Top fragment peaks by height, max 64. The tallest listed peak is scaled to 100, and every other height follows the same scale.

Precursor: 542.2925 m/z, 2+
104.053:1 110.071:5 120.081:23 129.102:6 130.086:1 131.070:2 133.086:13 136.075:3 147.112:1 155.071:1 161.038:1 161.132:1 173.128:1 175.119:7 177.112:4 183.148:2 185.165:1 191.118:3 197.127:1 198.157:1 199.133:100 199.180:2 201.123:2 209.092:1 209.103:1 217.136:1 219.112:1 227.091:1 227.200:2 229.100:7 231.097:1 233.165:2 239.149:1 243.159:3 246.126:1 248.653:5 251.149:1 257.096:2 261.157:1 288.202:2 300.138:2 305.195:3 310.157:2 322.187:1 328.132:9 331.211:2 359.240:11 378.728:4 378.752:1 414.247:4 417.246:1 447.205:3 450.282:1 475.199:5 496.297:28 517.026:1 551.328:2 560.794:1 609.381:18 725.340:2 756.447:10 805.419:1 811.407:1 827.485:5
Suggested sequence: C(pyrocam)IAFLHALR - 75%
Observed mass: 1082.570 Da
Ions assigned:
175.119 y_1
288.202 y_2
359.240 y_3
496.297 y_4
248.653 y_4 2+
609.381 y_5
305.195 y_5 2+
756.447 y_6
378.728 y_6 2+
827.485 y_7
414.247 y_7 2+
257.096 b_2
328.132 b_3
475.199 b_4
725.340 b_6
229.100 a_2
300.138 a_3
447.205 a_4
191.118 internal AF-CO
209.103 internal HA
219.112 internal AF
233.165 internal FL-CO
251.149 internal LH
261.157 internal FL
322.187 internal LHA
110.071 imm H
120.081 imm F

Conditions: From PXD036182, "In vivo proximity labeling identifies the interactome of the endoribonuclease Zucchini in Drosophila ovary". Sample source (organism): Drosophila melanogaster. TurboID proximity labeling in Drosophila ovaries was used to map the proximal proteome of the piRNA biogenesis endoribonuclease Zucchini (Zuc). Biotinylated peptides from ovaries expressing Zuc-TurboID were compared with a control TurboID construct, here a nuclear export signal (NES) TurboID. Conditions of this sample: material: ovary; extract: streptavidin-enriched biotinylated peptides. Enzymatic digestion was performed using trypsin. Fragmentation by HCD; spectra measured on Orbitrap Eclipse.